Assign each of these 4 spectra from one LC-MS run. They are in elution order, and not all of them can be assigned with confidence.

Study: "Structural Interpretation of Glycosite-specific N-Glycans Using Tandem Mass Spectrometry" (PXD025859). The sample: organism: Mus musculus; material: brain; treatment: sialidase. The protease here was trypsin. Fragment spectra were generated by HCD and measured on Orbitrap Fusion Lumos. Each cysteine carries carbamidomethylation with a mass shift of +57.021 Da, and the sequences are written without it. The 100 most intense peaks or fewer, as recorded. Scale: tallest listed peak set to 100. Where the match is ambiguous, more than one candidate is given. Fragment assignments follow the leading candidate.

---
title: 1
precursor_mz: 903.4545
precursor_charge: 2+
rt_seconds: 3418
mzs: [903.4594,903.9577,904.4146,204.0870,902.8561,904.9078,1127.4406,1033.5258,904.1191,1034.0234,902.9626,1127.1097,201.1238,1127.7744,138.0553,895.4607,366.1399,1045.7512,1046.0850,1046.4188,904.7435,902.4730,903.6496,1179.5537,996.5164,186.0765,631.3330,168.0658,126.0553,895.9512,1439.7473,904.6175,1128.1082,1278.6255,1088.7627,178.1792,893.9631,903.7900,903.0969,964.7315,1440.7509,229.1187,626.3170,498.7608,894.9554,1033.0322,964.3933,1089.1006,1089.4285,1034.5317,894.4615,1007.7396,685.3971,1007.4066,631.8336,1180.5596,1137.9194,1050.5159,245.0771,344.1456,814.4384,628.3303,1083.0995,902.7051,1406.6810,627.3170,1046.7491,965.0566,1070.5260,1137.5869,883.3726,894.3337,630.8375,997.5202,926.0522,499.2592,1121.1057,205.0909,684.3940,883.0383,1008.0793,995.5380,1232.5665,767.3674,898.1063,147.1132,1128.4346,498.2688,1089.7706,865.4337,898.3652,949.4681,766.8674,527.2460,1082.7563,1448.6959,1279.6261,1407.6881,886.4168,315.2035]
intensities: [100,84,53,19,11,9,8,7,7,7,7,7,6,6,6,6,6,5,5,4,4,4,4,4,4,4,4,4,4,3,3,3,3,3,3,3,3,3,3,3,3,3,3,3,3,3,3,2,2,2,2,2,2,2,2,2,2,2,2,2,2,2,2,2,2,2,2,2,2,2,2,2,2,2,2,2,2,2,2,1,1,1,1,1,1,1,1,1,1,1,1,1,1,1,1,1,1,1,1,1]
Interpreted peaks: y_1 = 147.1132, y_3 = 315.2035, y_9 = 949.4681, y_10 = 1050.5159, y_11 = 1179.5537, y_12 = 1278.6255, y_13 = 1406.6810, y_2-NH3 = 201.1238, y_11 isotope = 1180.5596, y_12 isotope = 1279.6261, y_13 isotope = 1407.6881
Candidate peptides:
1. GQTIQVETSSESPFPAK (confidence 90%)
Modifications: none
Formula: C78H124N20O29
Share of listed intensity explained: 5%
Source protein: Microtubule-associated protein 2 (Map2, P20357)

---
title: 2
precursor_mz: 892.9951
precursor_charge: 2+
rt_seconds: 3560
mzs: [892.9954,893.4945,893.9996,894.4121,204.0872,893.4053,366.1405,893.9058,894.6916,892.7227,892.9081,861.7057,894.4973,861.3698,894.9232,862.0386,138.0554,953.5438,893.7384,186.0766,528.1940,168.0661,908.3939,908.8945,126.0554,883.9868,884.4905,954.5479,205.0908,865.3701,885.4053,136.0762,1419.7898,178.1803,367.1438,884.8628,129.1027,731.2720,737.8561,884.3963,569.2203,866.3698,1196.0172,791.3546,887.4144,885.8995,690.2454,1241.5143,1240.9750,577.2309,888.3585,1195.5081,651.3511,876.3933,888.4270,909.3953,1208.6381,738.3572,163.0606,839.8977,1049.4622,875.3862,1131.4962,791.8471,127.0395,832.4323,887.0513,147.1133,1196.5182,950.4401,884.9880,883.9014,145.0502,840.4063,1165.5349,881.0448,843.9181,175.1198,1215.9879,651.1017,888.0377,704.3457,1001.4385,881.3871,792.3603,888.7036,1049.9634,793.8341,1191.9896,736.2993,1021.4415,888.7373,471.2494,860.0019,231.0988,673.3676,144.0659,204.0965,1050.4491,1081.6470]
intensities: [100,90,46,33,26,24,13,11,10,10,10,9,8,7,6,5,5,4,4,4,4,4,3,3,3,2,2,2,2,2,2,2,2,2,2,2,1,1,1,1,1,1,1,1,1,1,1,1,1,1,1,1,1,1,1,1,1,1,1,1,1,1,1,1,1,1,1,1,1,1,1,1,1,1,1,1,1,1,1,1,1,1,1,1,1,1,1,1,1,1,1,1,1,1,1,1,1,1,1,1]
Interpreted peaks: no assignments
Candidate peptides: no reliable match

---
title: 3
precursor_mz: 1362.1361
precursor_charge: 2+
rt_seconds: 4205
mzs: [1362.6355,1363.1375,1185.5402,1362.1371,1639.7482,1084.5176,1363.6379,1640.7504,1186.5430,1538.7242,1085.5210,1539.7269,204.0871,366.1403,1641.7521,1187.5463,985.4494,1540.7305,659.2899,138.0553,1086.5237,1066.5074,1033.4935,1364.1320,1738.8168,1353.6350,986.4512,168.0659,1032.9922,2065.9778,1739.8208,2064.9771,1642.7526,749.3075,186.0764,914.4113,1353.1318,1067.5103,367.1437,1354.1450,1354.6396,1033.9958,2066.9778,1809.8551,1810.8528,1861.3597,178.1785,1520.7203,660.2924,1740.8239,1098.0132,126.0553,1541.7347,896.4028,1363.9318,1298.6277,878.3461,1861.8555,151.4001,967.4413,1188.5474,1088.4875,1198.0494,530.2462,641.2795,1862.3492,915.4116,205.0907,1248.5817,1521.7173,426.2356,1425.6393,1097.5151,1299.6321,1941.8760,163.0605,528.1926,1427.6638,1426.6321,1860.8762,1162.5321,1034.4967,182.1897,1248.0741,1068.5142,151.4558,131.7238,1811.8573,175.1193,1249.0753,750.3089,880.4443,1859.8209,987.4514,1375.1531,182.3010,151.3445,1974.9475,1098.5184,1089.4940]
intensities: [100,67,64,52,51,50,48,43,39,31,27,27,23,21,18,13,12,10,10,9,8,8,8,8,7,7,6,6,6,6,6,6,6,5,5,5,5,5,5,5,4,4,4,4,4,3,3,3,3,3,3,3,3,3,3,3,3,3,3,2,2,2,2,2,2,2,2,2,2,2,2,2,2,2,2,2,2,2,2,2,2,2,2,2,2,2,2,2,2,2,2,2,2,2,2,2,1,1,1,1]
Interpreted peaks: y_1 = 175.1193, y_7 = 749.3075, y_8 = 878.3461, y_10 = 1088.4875, y_11 = 1185.5402, y_12 = 1298.6277, y_13 = 1427.6638, y_15 = 1639.7482, y_16 = 1738.8168, y_17 = 1809.8551, y_20 = 2064.9771, y_20 2+ = 1032.9922, y_21 2+ = 1097.5151, y_24 2+ = 1248.0741, b_5 = 530.2462, b_6 = 659.2899, b_9 = 914.4113, b_10 = 985.4494, b_11 = 1084.5176, b_14 = 1425.6393, b_15 = 1538.7242, b_19 = 1974.9475, b_6-H2O = 641.2795, b_9-H2O = 896.4028, b_10-H2O = 967.4413, b_11-H2O = 1066.5074, b_15-H2O = 1520.7203, prec-H2O 2+ = 1353.1318, prec 2+ = 1362.1371, int. PSAAV = 426.2356, b_6 isotope = 660.2924, y_7 isotope = 750.3089, b_9 isotope = 915.4116, b_10 isotope = 986.4512, b_10 2nd isotope = 987.4514, y_20 2+ isotope = 1033.4935, y_20 2+ 2nd isotope = 1033.9958, y_20 2+ 3rd isotope = 1034.4967, b_11-H2O isotope = 1067.5103, b_11-H2O 2nd isotope = 1068.5142, b_11 isotope = 1085.5210, b_11 2nd isotope = 1086.5237, y_10 isotope = 1089.4940, y_21 2+ isotope = 1098.0132, y_21 2+ 2nd isotope = 1098.5184, y_11 isotope = 1186.5430, y_11 2nd isotope = 1187.5463, y_11 3rd isotope = 1188.5474, y_24 2+ isotope = 1248.5817, y_24 2+ 2nd isotope = 1249.0753, y_12 isotope = 1299.6321, prec-H2O 2+ isotope = 1353.6350, prec-H2O 2+ 2nd isotope = 1354.1450, prec-H2O 2+ 3rd isotope = 1354.6396, prec 2+ isotope = 1362.6355, prec 2+ 2nd isotope = 1363.1375, prec 2+ 3rd isotope = 1363.6379, b_14 isotope = 1426.6321, b_15-H2O isotope = 1521.7173, b_15 isotope = 1539.7269, b_15 2nd isotope = 1540.7305, b_15 3rd isotope = 1541.7347, y_15 isotope = 1640.7504, y_15 2nd isotope = 1641.7521, y_15 3rd isotope = 1642.7526, y_16 isotope = 1739.8208, y_16 2nd isotope = 1740.8239, y_17 isotope = 1810.8528, y_17 2nd isotope = 1811.8573, y_20 isotope = 2065.9778, y_20 2nd isotope = 2066.9778
Candidate peptides:
1. EVTAEEPSAAVPDEIPPLEGDEDASR (confidence 99%)
Modifications: none
Formula: C114H179N29O48
Share of listed intensity explained: 87%

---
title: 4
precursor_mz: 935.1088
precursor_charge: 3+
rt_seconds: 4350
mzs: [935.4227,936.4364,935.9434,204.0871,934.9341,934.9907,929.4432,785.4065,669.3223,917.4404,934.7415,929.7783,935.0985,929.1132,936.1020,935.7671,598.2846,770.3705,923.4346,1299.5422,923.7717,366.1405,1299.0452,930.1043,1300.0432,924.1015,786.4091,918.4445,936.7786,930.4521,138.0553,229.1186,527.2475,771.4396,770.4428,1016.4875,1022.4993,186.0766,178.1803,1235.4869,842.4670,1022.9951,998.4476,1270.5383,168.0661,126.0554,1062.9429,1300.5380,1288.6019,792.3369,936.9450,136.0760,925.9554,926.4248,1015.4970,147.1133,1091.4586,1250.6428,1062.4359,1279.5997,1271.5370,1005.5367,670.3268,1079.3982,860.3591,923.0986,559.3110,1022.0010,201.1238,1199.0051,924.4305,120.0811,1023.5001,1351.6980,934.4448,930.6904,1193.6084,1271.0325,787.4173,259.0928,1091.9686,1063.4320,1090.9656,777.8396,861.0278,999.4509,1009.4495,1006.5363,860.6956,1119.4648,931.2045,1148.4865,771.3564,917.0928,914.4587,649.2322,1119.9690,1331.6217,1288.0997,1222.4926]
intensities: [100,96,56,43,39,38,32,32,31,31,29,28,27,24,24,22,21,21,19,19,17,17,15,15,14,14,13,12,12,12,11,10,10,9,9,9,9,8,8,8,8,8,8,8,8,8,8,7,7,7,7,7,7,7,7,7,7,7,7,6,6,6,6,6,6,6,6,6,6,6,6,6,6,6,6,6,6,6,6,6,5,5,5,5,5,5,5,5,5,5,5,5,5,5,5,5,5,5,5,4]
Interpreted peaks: y_1 = 147.1133, y_7 = 771.4396, y_8 = 842.4670, y_9 = 1005.5367, y_11 = 1193.6084, y_12 = 1250.6428, y_13 = 1351.6980, y_17 2+ = 914.4587, y_24 2+ = 1288.0997, b_2 = 229.1186, b_11-NH3 = 1235.4869, a_2 = 201.1238, prec-H2O 3+ = 929.1132, imm(F) = 120.0811, imm(Y) = 136.0760, prec-H2O 3+ isotope = 929.4432, prec-H2O 3+ 2nd isotope = 929.7783, y_9 isotope = 1006.5363, y_24 2+ isotope = 1288.6019
Candidate peptides:
1. VEGDTCSLNEFSITGSTYAPIGEVQ[Deamidated]K (confidence 40%)